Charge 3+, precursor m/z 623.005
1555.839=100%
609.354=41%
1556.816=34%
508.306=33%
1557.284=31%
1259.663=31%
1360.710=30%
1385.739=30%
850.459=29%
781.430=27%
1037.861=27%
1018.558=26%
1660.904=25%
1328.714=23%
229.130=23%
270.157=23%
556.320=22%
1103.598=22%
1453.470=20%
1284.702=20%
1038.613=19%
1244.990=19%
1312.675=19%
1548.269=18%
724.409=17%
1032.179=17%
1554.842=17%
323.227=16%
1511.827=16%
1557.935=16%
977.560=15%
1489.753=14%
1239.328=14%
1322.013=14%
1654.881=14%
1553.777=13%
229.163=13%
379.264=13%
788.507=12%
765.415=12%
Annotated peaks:
556.320 → y6
724.409 → y8
781.430 → y9
977.560 → y11
765.415 → z9
1018.558 → z12
1259.663 → z15
1360.710 → z16
1489.753 → z17
379.264 → c1
508.306 → c2
609.354 → c3
850.459 → c6
1103.598 → c9
1328.714 → c12
1385.739 → c13
1555.839 → c15
1554.842 → c15-H
Best match: (+304.21)-GETGPSGPVGPAGAVGPR (prob. 0.99)
Modified residues: a TMTpro tag on the N-terminus; Bond coverage: 10 of 17; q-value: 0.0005; From protein: Collagen alpha-2(I) chain (COL1A2, P08123); Organism: Homo sapiens

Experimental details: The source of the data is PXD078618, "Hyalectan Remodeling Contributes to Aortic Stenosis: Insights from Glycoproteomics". Sampled organism(s): Homo sapiens. Recorded for this sample: material: aortic valve leaflet; extract: guanidine HCl extract, glycopeptide enriched (HILIC-Z); multiplexed groups: control valve, noncalcified and calcified regions of diseased valve, pooled reference. Cleaved with trypsin. How were the spectra acquired? On Orbitrap Ascend, using EThcD.